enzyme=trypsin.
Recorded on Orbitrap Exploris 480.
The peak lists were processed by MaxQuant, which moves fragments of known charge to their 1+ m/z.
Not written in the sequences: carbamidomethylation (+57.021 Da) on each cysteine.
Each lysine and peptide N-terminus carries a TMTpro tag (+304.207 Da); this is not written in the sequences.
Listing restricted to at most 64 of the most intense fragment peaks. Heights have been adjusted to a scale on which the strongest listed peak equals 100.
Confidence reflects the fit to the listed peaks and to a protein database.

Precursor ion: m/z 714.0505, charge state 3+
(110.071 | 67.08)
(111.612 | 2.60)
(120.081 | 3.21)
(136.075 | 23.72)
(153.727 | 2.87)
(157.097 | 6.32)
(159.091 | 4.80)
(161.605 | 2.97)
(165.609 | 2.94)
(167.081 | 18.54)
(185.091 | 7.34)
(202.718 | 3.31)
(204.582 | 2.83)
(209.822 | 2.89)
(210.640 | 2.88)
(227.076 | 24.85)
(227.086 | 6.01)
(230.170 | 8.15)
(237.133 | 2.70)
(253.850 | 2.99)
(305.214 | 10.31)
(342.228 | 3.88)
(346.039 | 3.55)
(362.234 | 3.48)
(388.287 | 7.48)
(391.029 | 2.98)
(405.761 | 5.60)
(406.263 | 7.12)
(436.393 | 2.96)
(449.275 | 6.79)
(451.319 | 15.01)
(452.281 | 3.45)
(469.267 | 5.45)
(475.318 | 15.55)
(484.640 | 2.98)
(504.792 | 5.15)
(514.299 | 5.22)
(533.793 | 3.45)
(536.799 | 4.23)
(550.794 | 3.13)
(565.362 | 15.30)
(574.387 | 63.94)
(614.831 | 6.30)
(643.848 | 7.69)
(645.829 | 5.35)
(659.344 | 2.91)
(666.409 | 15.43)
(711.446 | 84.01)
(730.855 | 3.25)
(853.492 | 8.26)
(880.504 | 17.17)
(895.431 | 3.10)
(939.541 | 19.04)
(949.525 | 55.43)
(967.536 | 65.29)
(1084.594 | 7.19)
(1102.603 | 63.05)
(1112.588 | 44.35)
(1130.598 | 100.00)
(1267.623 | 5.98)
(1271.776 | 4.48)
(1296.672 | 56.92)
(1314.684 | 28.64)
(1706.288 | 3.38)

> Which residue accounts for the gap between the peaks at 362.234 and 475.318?
The peaks are 113.084 apart, matching leucine or isoleucine (L/I) with residue mass 113.084.

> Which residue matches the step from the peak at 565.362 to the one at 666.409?
Subtraction gives 101.047, which matches the residue mass of threonine (T) (101.048).

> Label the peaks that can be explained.
- y1 +K, 451.319
- y2 +N, 565.362
- y3 +T, 666.409
- b1 +G, 362.234
- b2 +L, 475.318
- b3 +V, 574.387
- b4 +H, 711.446
- b5++ +V, 405.761
- b6++ +S, 449.275
- b7-H2O++, 504.792
- internal VH, 237.133
- H immonium, 110.071
- W immonium, 159.091
- intact tag, 305.214

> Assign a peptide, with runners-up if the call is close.
1. GLVHVSEM[Oxidation]DWTNK [90%]
2. GLVHVSEMDW[Oxidation]TNK [5%]

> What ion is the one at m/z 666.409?
The peak at m/z 666.409 is assigned to y3, which represents the last 3 residues (TNK), charge 1+.

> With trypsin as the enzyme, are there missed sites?
No, none.

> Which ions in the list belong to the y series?
y1, y2 and y3.